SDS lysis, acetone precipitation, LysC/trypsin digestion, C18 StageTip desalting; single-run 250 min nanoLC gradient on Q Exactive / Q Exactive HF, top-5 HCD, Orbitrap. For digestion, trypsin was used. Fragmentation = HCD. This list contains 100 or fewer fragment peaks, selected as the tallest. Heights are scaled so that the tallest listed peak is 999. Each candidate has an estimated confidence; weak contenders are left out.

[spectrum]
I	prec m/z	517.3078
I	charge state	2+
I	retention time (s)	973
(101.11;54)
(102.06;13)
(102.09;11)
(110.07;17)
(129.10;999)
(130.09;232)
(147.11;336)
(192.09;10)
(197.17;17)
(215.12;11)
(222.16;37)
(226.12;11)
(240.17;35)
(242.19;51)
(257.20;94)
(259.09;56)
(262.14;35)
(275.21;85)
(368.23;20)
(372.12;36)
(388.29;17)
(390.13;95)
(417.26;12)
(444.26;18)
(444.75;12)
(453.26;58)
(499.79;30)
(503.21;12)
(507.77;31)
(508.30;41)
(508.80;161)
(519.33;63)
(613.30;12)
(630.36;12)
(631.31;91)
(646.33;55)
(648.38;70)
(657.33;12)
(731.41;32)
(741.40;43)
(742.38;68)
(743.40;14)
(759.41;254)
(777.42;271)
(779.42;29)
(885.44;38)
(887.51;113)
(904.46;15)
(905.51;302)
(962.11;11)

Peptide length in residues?
It has 8 residues.

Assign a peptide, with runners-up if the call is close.
  KKEEMLKK 99%

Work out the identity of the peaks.
147.11  y1
275.21  y2
388.29  y3
519.33  y4
648.38  y5
777.42  y6
905.51  y7
453.26  y7(2+)
257.20  b2
646.33  b5
759.41  b6
887.51  b7
444.26  b7(2+)
129.10  y1-H2O
130.09  y1-NH3
630.36  y5-H2O
444.75  y7-NH3(2+)
240.17  b2-NH3
368.23  b3-H2O
741.40  b6-H2O
742.38  b6-NH3
101.11  a1
731.41  a6
508.30  parent-H2O(2+)
508.80  parent-NH3(2+)
242.19  internal LK
259.09  internal EE
372.12  internal EEM-H2O
390.13  internal EEM
102.06  immonium E